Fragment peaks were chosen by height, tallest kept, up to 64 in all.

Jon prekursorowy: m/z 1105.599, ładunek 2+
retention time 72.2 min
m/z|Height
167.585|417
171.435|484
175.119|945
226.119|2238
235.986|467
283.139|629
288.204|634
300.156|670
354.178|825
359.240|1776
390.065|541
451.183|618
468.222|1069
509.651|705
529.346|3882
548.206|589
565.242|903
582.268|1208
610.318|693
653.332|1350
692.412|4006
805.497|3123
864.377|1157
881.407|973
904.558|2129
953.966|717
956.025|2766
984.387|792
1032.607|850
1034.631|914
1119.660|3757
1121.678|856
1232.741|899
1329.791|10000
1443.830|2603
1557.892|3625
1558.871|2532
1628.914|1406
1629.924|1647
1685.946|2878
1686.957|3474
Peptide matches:
1. LADPQGANNPLSQVLYGLALR, 99%
Mods: none | Chemical formula: C98H160N28O30 | Bonds covered: 16 of 20 | Protein match: Protein DSF2 (FUG_LOCUS145540, A0A2H3FSJ6) | Observed mass: 2209.183 Da | Order not fixed by the main ion series: L1-D3, P4-Q5, G17-L18
Annotated peaks:
175.119 → y1
226.119 → internal PQ
283.139 → internal PQG
288.204 → y2
300.156 → b3
354.178 → internal PQGA
359.240 → y3
468.222 → internal PQGAN
529.346 → y5
653.332 → b7
692.412 → y6
805.497 → y7
864.377 → b9-NH3
881.407 → b9
904.558 → y8
956.025 → y18++
1032.607 → y9
1119.660 → y10
1232.741 → y11
1329.791 → y12
1443.830 → y13
1557.892 → y14
1628.914 → y15
1629.924 → y15 13C
1685.946 → y16
1686.957 → y16 13C

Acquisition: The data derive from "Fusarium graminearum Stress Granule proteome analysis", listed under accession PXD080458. Species sampled: Fusarium graminearum. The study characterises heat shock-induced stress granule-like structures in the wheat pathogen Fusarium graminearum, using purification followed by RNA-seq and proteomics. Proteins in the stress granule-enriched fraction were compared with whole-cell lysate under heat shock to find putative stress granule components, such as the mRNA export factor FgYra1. Peptides were produced with trypsin as the protease. The measurements were made on Q Exactive.